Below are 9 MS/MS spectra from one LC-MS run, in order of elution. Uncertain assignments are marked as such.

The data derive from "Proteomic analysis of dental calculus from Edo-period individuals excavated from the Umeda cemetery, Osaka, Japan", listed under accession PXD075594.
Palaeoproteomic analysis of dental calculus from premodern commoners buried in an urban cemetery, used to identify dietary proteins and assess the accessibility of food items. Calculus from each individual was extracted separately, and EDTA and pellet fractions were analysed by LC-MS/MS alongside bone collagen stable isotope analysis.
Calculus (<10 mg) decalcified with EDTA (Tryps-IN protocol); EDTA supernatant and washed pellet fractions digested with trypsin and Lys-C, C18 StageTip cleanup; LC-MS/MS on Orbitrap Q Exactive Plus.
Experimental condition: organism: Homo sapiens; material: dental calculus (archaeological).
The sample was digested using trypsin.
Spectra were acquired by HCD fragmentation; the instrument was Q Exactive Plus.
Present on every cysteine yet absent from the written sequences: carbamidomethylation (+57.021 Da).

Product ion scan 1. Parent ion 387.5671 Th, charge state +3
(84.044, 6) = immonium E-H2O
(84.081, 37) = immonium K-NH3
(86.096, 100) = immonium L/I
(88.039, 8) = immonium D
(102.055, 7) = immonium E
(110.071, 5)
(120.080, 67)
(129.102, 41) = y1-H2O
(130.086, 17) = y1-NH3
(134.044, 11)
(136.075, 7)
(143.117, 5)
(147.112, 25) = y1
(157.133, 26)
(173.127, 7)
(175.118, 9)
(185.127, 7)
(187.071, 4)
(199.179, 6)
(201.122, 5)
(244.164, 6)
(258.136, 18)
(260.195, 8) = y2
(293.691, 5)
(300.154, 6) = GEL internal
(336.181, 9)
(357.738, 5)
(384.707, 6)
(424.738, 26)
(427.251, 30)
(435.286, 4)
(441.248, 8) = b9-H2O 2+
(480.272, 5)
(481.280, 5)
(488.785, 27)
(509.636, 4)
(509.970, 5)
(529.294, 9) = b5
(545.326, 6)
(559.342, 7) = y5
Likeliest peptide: KLATDAGELIK picked at isotope +2 [65%]

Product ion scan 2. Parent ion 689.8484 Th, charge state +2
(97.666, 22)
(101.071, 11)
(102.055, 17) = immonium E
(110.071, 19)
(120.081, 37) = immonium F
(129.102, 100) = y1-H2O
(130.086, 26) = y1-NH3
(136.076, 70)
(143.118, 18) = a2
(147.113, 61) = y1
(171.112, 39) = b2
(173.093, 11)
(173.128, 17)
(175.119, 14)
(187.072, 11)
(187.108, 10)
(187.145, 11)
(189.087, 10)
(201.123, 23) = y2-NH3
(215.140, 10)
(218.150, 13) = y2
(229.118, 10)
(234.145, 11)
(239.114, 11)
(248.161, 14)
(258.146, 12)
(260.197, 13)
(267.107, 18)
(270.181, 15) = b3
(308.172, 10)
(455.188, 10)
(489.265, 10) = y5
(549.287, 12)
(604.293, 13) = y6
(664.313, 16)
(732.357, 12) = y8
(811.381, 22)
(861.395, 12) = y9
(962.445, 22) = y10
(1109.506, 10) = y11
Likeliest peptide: VAVFTQ[Deamidated]GAN[Deamidated]AEAAK [99%]
PTMs: deamidation on Q6 and deamidation on N9 | Elemental formula: C60H95N15O22 | Calculated mass: 1377.6776 Da

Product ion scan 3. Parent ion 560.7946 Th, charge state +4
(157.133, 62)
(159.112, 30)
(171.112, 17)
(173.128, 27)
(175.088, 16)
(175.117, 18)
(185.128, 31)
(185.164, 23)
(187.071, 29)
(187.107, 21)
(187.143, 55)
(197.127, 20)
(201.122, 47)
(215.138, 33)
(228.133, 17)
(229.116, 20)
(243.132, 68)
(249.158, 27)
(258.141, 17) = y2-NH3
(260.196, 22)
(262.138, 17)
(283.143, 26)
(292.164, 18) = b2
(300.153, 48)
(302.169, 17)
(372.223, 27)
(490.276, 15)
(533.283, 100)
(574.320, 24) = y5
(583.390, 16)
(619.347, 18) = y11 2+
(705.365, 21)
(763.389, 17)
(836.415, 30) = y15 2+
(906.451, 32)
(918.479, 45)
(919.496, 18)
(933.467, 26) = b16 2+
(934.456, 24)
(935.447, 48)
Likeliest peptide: YKIYAESFRGAEHLAEVQK picked at isotope +1 [50%]

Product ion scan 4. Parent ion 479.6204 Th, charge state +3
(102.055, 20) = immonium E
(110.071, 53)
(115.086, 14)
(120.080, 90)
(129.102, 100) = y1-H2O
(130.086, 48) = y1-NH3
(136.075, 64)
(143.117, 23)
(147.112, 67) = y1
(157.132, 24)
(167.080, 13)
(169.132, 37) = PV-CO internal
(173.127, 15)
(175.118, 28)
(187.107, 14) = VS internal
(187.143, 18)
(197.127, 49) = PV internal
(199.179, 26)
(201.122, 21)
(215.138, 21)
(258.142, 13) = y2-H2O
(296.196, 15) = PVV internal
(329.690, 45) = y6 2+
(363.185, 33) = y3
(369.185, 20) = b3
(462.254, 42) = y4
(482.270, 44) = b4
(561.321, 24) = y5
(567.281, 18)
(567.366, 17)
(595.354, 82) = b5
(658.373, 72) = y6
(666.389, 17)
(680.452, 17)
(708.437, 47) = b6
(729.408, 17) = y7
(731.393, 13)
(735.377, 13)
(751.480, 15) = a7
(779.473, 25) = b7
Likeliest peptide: PRDIILAPVVSEK [50%]; alternatively PRDIIIAPVVSEK [50%]

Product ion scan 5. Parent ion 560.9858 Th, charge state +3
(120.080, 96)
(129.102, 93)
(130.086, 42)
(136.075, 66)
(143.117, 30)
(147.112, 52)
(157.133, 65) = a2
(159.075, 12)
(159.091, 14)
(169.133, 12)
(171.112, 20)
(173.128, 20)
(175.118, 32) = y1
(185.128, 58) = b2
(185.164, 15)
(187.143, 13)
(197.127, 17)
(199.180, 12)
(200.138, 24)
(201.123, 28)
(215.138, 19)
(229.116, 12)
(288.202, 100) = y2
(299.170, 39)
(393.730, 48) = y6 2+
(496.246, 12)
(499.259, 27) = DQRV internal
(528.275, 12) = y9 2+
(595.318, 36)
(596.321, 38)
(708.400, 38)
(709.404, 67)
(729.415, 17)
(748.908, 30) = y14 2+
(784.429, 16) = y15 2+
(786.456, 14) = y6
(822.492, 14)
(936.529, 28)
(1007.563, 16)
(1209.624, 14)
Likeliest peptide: IASGALLGPDQRVN[Deamidated]LR [65%]; alternatively IASGALLGPDQ[Deamidated]RVNLR [5%]

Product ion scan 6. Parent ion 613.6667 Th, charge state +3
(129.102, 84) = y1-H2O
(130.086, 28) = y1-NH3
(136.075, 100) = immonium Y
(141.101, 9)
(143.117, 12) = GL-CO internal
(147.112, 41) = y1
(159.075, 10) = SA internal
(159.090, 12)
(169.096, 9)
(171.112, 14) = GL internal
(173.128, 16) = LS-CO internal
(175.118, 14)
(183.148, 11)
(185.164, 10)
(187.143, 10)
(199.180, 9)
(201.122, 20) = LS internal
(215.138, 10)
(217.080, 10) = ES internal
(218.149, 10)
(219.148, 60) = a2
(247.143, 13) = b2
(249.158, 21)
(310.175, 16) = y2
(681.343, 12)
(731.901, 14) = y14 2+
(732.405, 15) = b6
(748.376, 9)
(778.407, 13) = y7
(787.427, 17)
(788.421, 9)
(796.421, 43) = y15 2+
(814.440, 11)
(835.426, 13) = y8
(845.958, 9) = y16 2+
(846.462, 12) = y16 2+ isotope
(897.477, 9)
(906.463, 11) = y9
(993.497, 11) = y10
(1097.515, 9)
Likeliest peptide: FVESRLLSAGPNSGLYK picked at isotope +1 [99%]
PTMs: none | Elemental formula: C83H132N22O25 | Calculated mass: 1836.9734 Da

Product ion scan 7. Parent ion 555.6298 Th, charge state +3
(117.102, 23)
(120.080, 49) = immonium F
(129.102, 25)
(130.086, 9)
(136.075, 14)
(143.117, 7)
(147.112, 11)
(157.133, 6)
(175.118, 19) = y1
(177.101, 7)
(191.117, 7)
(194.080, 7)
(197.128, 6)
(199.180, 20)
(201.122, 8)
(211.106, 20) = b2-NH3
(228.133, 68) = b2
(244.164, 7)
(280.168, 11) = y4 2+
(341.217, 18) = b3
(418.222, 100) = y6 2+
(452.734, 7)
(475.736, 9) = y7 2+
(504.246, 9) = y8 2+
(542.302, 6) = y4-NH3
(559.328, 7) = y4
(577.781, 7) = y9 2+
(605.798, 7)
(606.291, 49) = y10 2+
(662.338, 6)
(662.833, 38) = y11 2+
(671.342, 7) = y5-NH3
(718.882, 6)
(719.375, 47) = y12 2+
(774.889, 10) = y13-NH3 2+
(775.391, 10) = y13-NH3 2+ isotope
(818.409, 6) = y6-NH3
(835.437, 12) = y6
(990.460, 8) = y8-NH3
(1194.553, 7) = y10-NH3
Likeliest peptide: VQLIGFGN[Deamidated]FEVRER [99%]
PTMs: deamidation on N8 | Elemental formula: C75H117N21O22 | Calculated mass: 1663.8682 Da

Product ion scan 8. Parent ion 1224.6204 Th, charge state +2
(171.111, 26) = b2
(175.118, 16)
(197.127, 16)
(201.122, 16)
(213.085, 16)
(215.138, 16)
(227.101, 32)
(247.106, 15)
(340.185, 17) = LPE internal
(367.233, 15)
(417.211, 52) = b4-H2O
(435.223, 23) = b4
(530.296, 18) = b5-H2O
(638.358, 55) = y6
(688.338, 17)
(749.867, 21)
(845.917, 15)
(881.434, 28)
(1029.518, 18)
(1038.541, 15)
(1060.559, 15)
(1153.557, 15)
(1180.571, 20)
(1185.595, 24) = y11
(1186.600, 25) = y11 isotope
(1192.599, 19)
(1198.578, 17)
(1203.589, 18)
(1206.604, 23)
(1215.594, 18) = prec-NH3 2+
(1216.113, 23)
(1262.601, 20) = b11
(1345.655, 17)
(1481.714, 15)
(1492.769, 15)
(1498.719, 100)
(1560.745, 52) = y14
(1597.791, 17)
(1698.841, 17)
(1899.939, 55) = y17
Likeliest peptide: AVYTLPELPYDYAALEPHISGK picked at isotope +1 [60%]

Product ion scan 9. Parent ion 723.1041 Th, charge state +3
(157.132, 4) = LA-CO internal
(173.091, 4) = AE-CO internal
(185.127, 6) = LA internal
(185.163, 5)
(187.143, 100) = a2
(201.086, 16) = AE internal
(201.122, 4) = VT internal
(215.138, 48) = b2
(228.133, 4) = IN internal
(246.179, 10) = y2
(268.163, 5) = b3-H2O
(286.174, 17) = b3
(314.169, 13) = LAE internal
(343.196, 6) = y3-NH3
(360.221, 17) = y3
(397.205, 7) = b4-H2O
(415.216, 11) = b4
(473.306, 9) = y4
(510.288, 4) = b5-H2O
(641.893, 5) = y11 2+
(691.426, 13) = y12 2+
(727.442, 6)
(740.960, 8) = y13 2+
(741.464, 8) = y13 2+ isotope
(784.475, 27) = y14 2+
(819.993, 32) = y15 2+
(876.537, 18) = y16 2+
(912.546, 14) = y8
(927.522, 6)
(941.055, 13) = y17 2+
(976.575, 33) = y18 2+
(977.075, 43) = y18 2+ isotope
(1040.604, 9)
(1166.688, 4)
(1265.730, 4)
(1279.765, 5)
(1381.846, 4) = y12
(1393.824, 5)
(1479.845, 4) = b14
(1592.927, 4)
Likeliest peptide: TLAELASVVTRLPQTLINVK picked at isotope +1 [99%]
PTMs: none | Elemental formula: C97H172N26O29 | Calculated mass: 2165.2784 Da